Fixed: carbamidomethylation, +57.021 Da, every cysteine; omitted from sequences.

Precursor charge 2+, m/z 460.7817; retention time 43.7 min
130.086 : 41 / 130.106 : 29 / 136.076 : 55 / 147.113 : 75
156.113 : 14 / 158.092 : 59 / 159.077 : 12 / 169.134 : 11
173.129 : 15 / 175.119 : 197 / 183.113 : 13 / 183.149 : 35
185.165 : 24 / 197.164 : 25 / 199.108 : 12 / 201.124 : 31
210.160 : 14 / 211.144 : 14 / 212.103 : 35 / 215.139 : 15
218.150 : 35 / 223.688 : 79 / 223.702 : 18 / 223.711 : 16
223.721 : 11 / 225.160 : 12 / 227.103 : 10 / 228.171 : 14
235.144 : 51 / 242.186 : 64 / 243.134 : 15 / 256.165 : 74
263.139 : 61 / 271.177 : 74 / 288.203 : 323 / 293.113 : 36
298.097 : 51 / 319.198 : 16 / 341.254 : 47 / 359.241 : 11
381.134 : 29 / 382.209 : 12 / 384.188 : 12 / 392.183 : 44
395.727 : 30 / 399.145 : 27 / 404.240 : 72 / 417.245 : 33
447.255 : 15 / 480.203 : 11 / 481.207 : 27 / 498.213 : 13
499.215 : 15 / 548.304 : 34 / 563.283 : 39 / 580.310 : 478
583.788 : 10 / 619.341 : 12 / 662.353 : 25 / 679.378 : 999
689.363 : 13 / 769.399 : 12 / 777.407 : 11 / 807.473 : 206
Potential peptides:
1) IKVYELR, confident, 99%
Modified residues: none
Elemental formula: C43H73N11O11
Share of listed intensity explained: 75%
Backbone bonds with an ion: 6 of 6
Organism: Cajanus cajan
Fragment assignments:
130.086 : 41 = ? / 130.106 : 29 = ? / 136.076 : 55 = Y immonium / 147.113 : 75 = ?
156.113 : 14 = ? / 158.092 : 59 = y1-NH3 / 159.077 : 12 = ? / 169.134 : 11 = ?
173.129 : 15 = ? / 175.119 : 197 = y1 / 183.113 : 13 = ? / 183.149 : 35 = ?
185.165 : 24 = ? / 197.164 : 25 = ? / 199.108 : 12 = ? / 201.124 : 31 = ?
210.160 : 14 = ? / 211.144 : 14 = ? / 212.103 : 35 = ? / 215.139 : 15 = internal EL-CO
218.150 : 35 = ? / 223.688 : 79 = ? / 223.702 : 18 = ? / 223.711 : 16 = ?
223.721 : 11 = ? / 225.160 : 12 = b2-NH3 / 227.103 : 10 = ? / 228.171 : 14 = internal KV
235.144 : 51 = internal VY-CO / 242.186 : 64 = b2 / 243.134 : 15 = internal EL / 256.165 : 74 = ?
263.139 : 61 = internal VY / 271.177 : 74 = y2-NH3 / 288.203 : 323 = y2 / 293.113 : 36 = internal YE
298.097 : 51 = ? / 319.198 : 16 = ? / 341.254 : 47 = b3 / 359.241 : 11 = ?
381.134 : 29 = ? / 382.209 : 12 = ? / 384.188 : 12 = ? / 392.183 : 44 = internal VYE
395.727 : 30 = y6-NH3++ / 399.145 : 27 = ? / 404.240 : 72 = y6++ / 417.245 : 33 = y3
447.255 : 15 = ? / 480.203 : 11 = ? / 481.207 : 27 = ? / 498.213 : 13 = ?
499.215 : 15 = ? / 548.304 : 34 = ? / 563.283 : 39 = y4-NH3 / 580.310 : 478 = y4
583.788 : 10 = ? / 619.341 : 12 = ? / 662.353 : 25 = y5-NH3 / 679.378 : 999 = y5
689.363 : 13 = ? / 769.399 : 12 = ? / 777.407 : 11 = ? / 807.473 : 206 = y6
Probable co-eluting peptide: CHTVIFATGATAK/3 at m/z 459.57, with y1 147.11, y2 218.15, b2 298.10, y3 319.20, b3 399.15, y5 447.26, b4 498.21, y6 548.30, y7 619.34

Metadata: Origin (species): Cajanus cajan. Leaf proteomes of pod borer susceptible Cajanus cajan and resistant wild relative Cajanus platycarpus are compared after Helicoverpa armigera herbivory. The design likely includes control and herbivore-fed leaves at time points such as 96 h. Sample conditions: material: leaf. Enzymatic digestion was performed using trypsin. Analysis was carried out on Q Exactive HF.